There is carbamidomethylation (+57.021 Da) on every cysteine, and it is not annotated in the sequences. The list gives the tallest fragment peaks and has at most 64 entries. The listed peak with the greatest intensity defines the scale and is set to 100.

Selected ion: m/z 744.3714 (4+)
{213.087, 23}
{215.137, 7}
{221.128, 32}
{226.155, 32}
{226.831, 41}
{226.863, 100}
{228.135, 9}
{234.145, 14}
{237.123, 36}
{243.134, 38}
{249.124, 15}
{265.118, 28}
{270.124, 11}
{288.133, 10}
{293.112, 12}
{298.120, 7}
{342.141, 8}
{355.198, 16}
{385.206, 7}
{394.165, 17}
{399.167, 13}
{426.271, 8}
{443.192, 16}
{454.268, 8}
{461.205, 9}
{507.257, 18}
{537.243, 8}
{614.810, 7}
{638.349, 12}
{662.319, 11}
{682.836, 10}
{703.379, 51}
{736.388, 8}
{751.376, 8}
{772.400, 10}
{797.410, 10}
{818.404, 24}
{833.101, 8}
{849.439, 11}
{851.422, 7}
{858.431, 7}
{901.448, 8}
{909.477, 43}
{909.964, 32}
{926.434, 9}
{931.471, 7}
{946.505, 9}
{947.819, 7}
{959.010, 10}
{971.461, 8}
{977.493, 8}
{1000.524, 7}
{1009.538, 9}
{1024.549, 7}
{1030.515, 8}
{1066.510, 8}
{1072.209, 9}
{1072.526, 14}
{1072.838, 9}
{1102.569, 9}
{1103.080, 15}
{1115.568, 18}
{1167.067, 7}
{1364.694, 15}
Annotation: 234.145 -> y2, 507.257 -> y4, 703.379 -> y6, 818.404 -> y7, 946.505 -> y8, 1364.694 -> y12, 682.836 -> y12^2+, 909.477 -> y16^2+, 959.010 -> y17^2+, 1009.538 -> y18^2+, 1102.569 -> y19^2+, 1000.524 -> y18-18^2+, 213.087 -> b2-18, 461.205 -> b4-18, 355.198 -> internal-PKE, 426.271 -> internal-TVPK, 454.268 -> internal-VPKE, 1103.080 -> y19^2+ isotope
Peptide: ETFTYEWTVPKEVGPTYKDPVCLSK
Chance of being right: 90%
Modifications: only the fixed ones | Precursor mass error: +3.2 ppm | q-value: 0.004 | From protein: Ceruloplasmin (CP, F6PQ46) | Order not fixed by the main ion series: E1-E6, P10-V13, G14-Y17, P20-V21, C22-L23, S24-K25

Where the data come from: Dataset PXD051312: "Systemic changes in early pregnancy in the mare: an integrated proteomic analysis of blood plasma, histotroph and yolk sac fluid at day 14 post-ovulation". The material is from Equus caballus. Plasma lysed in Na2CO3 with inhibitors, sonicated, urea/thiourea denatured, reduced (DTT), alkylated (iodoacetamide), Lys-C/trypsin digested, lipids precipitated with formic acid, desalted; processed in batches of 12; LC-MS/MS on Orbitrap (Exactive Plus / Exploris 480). Sample conditions: health: non-pregnant; time: day 14 post-ovulation. Protein digestion was performed with trypsin. Fragmented by HCD.